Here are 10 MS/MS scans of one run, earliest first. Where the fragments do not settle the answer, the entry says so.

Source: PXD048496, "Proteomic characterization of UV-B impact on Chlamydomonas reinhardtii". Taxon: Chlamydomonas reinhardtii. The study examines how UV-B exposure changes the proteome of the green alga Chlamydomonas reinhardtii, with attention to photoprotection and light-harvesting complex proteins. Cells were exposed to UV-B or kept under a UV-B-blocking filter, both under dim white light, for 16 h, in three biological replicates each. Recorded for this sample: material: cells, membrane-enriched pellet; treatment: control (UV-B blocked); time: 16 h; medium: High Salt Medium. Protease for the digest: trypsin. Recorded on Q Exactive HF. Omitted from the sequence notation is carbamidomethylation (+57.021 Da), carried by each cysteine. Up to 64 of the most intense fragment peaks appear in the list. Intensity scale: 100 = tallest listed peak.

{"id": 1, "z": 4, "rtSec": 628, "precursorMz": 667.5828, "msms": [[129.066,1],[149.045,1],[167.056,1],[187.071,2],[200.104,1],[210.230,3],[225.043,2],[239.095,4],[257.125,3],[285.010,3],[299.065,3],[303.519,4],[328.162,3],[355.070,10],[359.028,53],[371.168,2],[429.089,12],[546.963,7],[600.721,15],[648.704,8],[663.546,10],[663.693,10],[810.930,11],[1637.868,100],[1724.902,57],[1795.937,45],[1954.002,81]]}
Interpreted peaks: 1637.868 (y17) | 1724.902 (y18 +S) | 1795.937 (y19 +A) | 1954.002 (y21 +GT) | 129.066 (b2 +GA) | 257.125 (b4 +GA) | 328.162 (b5 +A) | 810.930 (y17-NH3++) | 187.071 (int GE) | 200.104 (int AGA)
Matches:
- GAGAAAGEEGTASPGGTTPSRPRPGASTAK (toss-up)

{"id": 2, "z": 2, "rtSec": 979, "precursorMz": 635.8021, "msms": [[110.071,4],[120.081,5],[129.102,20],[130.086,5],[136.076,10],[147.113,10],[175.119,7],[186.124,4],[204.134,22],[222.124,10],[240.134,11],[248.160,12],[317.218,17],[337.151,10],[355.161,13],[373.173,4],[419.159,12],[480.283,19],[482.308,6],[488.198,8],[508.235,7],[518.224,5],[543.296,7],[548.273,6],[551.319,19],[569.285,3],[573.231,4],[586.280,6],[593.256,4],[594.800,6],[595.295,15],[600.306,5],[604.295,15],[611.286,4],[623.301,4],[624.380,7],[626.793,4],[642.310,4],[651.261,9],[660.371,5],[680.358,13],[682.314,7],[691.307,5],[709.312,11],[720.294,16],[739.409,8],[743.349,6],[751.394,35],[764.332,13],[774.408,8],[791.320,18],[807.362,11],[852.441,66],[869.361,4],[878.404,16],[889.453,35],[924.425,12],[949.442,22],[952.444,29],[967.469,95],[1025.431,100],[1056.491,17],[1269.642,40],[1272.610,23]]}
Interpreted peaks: 147.113 (y1 +K) | 204.134 (y2 +G) | 317.218 (y3 +L) | 480.283 (y4 +Y) | 551.319 (y5 +A) | 680.358 (y6 +E) | 751.394 (y7 +A) | 852.441 (y8 +T) | 967.469 (y9 +D) | 419.159 (b3 +[+27.9949]-M[+15.9949]KD) | 720.294 (b6 +TAE) | 791.320 (b7 +A) | 129.102 (y1-H2O) | 130.086 (y1-NH3) | 186.124 (y2-H2O) | 240.134 (b2-CH4SO) | 355.161 (b3-CH4SO) | 573.231 (b5-H2O) | 626.793 (p-H2O++) | 373.173 (int TAEA) | 136.076 (immonium Y)
Matches:
- [+27.9949]-M[+15.9949]KDTAEAYLGK (very likely)

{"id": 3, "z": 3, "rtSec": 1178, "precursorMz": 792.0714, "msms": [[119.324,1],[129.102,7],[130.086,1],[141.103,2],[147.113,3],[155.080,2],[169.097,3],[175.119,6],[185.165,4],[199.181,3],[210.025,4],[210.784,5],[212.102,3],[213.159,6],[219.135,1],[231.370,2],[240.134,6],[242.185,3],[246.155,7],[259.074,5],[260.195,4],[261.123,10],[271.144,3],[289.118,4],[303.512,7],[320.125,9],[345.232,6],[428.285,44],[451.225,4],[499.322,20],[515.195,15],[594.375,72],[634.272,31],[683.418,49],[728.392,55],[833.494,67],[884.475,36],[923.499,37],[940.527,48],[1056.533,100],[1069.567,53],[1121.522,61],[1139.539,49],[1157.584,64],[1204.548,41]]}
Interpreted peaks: 147.113 (y1 +K) | 260.195 (y2 +L) | 428.285 (y4 +PA) | 499.322 (y5 +A) | 728.392 (y7 +ND) | 884.475 (y9 +GV) | 1056.533 (y11 +GD) | 1157.584 (y12 +T) | 129.102 (y1-H2O) | 130.086 (y1-NH3) | 242.185 (y2-H2O) | 199.181 (a2) | 240.134 (int APA) | 320.125 (int TAM[+15.9949])
Matches:
- LLKEQGEVTAM[+15.9949]TGDGVNDAPALK as its M+1 isotope (very likely)

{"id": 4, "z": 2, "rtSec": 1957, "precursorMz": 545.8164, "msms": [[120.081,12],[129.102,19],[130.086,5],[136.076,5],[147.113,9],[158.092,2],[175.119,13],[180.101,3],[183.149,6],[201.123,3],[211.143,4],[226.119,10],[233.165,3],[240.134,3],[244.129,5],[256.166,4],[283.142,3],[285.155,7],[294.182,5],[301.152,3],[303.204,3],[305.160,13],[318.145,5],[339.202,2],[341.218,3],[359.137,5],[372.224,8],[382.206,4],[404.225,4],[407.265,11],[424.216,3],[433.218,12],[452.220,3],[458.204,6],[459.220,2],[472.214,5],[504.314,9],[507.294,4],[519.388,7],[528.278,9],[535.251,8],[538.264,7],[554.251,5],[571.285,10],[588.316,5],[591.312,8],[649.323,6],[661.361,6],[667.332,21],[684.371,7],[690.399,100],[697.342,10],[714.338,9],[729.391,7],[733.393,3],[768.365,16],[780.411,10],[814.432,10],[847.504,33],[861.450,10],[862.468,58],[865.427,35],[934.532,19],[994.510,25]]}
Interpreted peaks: 147.113 (y1 +K) | 407.265 (y3 +FI) | 847.504 (y8) | 934.532 (y9 +S) | 244.129 (b2 +[+27.9949]-KS) | 301.152 (b3 +G) | 571.285 (b6 +VGN) | 684.371 (b7 +I) | 130.086 (y1-NH3) | 226.119 (b2-H2O) | 283.142 (b3-H2O) | 382.206 (b4-H2O) | 554.251 (b6-NH3) | 667.332 (b7-NH3) | 129.102 (a1) | 285.155 (int GNI) | 120.081 (immonium F)
Matches:
- [+27.9949]-KSGVGNIFIK (likely)
- K[+27.9949]SGVGNIFIK (long shot)
The site of the modification is ambiguous.

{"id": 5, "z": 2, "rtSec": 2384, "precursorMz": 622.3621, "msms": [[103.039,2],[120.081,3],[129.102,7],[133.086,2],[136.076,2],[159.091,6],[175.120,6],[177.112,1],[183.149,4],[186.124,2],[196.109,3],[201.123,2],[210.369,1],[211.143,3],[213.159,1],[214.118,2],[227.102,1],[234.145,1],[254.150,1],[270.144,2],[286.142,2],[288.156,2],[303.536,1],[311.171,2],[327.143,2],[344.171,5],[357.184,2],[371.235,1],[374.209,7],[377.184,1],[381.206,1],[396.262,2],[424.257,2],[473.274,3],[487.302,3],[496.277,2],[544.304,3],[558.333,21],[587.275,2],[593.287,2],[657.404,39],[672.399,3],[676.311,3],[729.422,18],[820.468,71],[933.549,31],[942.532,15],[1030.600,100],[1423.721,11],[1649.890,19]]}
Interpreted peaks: 175.120 (y1 +R) | 374.209 (y3 +AQ) | 487.302 (y4 +L) | 558.333 (y5 +A) | 657.404 (y6 +V) | 820.468 (y7 +Y) | 933.549 (y8 +L) | 1030.600 (y9 +P) | 214.118 (b2 +[+27.9949]-GK) | 311.171 (b3 +P) | 424.257 (b4 +L) | 357.184 (y3-NH3) | 196.109 (b2-H2O) | 186.124 (a2) | 396.262 (a4) | 183.149 (int PL-CO) | 211.143 (int PL) | 473.274 (int PLYV) | 136.076 (immonium Y)
Matches:
- [+27.9949]-GKPLYVALAQR (very likely)

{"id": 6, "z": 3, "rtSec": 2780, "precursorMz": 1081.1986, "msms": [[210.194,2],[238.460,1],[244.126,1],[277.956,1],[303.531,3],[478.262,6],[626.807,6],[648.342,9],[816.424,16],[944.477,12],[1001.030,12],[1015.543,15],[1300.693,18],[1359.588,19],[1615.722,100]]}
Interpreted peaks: 816.424 (y10) | 944.477 (y12 +GA) | 1015.543 (y13 +A) | 1615.722 (y19)
Matches:
- LEAGAGAININTSTAAAVPSDDADAGAAGAGAGGSLR as its M+1 isotope (toss-up)

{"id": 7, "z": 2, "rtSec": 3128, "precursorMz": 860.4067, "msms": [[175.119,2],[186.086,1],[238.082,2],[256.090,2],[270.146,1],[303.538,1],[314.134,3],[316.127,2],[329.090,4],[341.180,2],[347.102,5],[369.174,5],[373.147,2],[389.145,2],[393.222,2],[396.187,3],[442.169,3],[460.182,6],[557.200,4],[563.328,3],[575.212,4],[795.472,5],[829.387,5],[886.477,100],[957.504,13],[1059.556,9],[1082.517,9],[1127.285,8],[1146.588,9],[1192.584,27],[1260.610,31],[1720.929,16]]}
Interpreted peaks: 175.119 (y1 +R) | 393.222 (y3 +FA) | 563.328 (y5 +AV) | 886.477 (y8 +PPE) | 957.504 (y9 +A) | 1260.610 (y12 +DST) | 347.102 (b3 +[+27.9949]-ASC) | 460.182 (b4 +I) | 575.212 (b5 +D) | 329.090 (b3-H2O) | 442.169 (b4-H2O) | 557.200 (b5-H2O) | 270.146 (int TAP) | 389.145 (int CID)
Matches:
- [+27.9949]-ASCIDSTAPPEAVFAR (very likely)

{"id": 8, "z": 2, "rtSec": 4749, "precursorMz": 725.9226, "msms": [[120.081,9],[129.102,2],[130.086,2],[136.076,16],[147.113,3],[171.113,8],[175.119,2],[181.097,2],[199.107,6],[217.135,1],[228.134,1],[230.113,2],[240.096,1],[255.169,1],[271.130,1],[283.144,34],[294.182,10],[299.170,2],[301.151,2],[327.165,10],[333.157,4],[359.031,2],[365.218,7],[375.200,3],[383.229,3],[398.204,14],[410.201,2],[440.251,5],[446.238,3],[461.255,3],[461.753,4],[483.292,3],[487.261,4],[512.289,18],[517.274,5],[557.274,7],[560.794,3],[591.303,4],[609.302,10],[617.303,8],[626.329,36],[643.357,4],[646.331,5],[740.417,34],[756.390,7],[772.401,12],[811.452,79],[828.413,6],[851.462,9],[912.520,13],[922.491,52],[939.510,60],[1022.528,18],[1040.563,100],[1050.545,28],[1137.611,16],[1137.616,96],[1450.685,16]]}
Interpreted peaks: 175.119 (y1 +R) | 487.261 (y5) | 912.520 (y9) | 255.169 (b2 +[+27.9949]-IL) | 383.229 (b4 +GA) | 440.251 (b5 +G) | 294.182 (b3-H2O) | 365.218 (b4-H2O)
Matches:
- [+27.9949]-ILGAGVQVVVGTPGR (toss-up)

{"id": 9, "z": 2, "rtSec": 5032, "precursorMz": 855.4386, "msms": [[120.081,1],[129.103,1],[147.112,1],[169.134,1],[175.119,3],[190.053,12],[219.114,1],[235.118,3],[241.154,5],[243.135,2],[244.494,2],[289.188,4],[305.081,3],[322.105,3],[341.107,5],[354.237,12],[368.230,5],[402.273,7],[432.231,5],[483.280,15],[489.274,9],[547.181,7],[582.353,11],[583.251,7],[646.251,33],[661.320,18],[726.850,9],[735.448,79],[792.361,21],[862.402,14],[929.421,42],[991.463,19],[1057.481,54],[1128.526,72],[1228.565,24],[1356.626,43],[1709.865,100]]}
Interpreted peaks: 175.119 (y1 +R) | 489.274 (y4 +NTV) | 661.320 (y6 +GD) | 792.361 (y7 +M) | 929.421 (y8 +H) | 1057.481 (y9 +Q) | 1128.526 (y10 +A) | 1356.626 (y12 +EV) | 241.154 (b2 +[+27.9949]-LV) | 354.237 (b3 +L) | 483.280 (b4 +E) | 582.353 (b5 +V) | 726.850 (y13-NH3++) | 1709.865 (p)
Matches:
- [+27.9949]-LVLEVAQHMGDNTVR (very likely)

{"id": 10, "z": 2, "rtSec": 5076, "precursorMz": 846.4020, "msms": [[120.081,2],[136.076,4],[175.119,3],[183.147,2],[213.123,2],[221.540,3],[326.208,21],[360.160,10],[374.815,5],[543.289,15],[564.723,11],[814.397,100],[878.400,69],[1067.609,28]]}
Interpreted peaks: 175.119 (y1 +R) | 878.400 (y8) | 213.123 (b2 +[+27.9949]-AI) | 326.208 (b3 +L) | 814.397 (b7) | 360.160 (int LMD)
Matches:
- [+27.9949]-AILMDLEPGTM[+15.9949]DSVR (long shot)